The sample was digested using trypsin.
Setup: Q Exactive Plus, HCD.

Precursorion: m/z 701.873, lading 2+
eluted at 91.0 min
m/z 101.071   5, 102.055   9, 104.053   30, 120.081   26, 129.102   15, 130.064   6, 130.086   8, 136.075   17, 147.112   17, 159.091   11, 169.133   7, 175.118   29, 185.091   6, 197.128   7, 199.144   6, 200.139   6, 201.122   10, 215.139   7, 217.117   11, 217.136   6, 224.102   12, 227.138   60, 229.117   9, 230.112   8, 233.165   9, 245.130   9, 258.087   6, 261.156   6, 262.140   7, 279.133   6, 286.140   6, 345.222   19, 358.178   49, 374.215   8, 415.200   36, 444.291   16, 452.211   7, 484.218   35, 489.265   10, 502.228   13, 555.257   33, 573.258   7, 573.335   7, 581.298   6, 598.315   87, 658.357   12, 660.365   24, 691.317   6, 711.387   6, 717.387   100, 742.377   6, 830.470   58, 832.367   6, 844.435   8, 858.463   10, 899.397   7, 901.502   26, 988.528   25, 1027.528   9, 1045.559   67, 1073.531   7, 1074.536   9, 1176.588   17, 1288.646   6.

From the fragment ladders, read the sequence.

Since the precursor at m/z 701.873 has charge 2+, its neutral mass is 1401.731 Da.

y series, read from the C-terminus, beginning at water plus a proton (19.018):
y1 175.118: +156.100 = R
y3 345.222: +170.104 = possibly A + V, or G + L/I
y4 444.291: +99.069 = V
y5 573.335: +129.044 = E
y6 660.365: +87.030 = S
y7 717.387: +57.022 = G
y8 830.470: +113.083 = L/I
y9 901.502: +71.032 = A
y10 988.528: +87.026 = S
y11 1045.559: +57.031 = G
y12 1176.588: +131.029 = M
Last y ion to MH+: 226.15 = tentatively L/I + L/I

b ions, from the N-terminus, starting at a proton (1.007):
b? 227.138: +226.131 = unidentified residues
b? 358.178: +131.040 = M
b? 415.200: +57.022 = G
b? 502.228: +87.028 = S

Reading, N- to C-terminus: [226.131 Da]MGSALGSEV[170.104 Da]R (unresolved stretches are given as masses). L is written for L/I.

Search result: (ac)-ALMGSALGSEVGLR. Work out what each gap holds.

Gap 226.131 -> (ac)-AL (226.132)
Gap 170.104 -> GL (170.106)
Peptide mass: 1401.729 Da (calculated).

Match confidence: 99%
Fragment matches: 102.055 is imm E | 104.053 is imm M | 175.118 is y1 | 199.144 is a2 | 201.122 is int(EV-CO) | 217.136 is int(LM-CO) | 227.138 is b2 | 229.117 is int(EV) | 245.130 is int(LM) | 286.140 is int(EVG) | 345.222 is y3 | 358.178 is b3 | 415.200 is b4 | 444.291 is y4 | 484.218 is b5-H2O | 502.228 is b5 | 555.257 is b6-H2O | 573.335 is y5 | 660.365 is y6 | 717.387 is y7 | 830.470 is y8 | 901.502 is y9 | 988.528 is y10 | 1045.559 is y11 | 1176.588 is y12